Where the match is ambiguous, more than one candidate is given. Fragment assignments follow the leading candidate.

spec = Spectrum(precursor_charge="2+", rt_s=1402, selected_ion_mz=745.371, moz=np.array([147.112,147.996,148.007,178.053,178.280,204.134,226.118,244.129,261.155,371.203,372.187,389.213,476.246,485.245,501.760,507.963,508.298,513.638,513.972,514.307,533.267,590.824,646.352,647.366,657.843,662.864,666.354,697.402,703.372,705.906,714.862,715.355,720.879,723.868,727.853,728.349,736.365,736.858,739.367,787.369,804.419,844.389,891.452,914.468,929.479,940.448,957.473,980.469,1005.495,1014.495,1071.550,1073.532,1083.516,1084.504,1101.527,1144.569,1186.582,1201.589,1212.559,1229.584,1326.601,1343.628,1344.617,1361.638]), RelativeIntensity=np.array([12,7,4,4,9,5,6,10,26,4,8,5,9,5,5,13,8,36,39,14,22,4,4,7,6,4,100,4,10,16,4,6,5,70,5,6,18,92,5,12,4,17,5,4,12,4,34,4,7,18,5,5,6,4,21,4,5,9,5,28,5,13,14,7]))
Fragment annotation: {"666.354": "y13++", "736.858": "p-NH3++", "957.473": "b9", "1229.584": "b12", "261.155": "y2", "533.267": "y5", "1101.527": "b11", "1014.495": "b10", "736.365": "p-H2O++", "844.389": "b8", "1343.628": "b13", "929.479": "a9", "787.369": "b7", "147.112": "y1", "703.372": "y7", "244.129": "y2-NH3", "476.246": "y4", "1201.589": "a12", "372.187": "y3-NH3", "1005.495": "y10", "657.843": "y13-NH3++", "1083.516": "b11-H2O", "1212.559": "b12-NH3", "1326.601": "b13-NH3", "485.245": "b4", "891.452": "y9", "1073.532": "a11", "389.213": "y3", "371.203": "y3-H2O", "646.352": "y6", "940.448": "b9-NH3", "1084.504": "b11-NH3", "804.419": "y8", "1144.569": "y11-NH3"}
Call: (carb)-DGLRNSTGLGSQNK
Confidence: good, 85%
Formula: C58H100N22O24 | From protein: Trinucleotide repeat-containing gene 6A protein (TNRC6A, Q8NDV7) | Observed mass: 1488.727 Da

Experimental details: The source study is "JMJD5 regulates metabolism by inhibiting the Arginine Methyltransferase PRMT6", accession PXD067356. The study's record names Homo sapiens and Mus musculus. The proteins had been digested by trypsin. Mass spectrometer Orbitrap Fusion Lumos, fragmentation HCD.